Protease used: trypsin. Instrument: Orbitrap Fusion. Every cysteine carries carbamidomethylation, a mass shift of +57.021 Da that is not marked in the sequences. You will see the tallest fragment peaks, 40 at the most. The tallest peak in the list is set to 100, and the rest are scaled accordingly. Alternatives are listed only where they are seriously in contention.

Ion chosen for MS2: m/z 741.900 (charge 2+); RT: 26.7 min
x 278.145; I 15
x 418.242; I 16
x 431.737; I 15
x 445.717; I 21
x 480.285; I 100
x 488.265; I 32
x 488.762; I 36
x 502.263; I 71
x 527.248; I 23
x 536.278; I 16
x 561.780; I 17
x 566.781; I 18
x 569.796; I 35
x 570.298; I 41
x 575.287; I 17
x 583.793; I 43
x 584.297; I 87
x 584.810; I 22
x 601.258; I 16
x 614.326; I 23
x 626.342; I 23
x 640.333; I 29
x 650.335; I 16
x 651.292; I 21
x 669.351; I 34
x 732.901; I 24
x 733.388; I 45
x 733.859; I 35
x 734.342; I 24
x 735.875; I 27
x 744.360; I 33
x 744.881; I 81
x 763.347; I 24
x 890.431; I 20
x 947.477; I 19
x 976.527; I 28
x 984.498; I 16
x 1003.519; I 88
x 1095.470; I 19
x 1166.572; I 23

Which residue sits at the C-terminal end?
That is lysine (K).

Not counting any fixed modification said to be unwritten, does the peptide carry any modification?
No, there is none to report.

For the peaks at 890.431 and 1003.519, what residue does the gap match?
Spacing 113.088 -> leucine or isoleucine (L/I), residue mass 113.084.

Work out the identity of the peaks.
y4 (480.29); y8 (984.50); b5 (614.33); b7 (890.43); b7 2+ (445.72); b8 (1003.52); b8 2+ (502.26); b9 (1166.57); b9 2+ (583.79); b10 2+ (640.33); b9-NH3 2+ (575.29); parent-H2O 2+ (732.90); parent-NH3 2+ (733.39)

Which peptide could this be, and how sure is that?
1. RKDVDEFIYIGK (99%)

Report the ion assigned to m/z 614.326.
Ion b5 is the peak at m/z 614.326: the first 5 residues (RKDVD), charge 1+.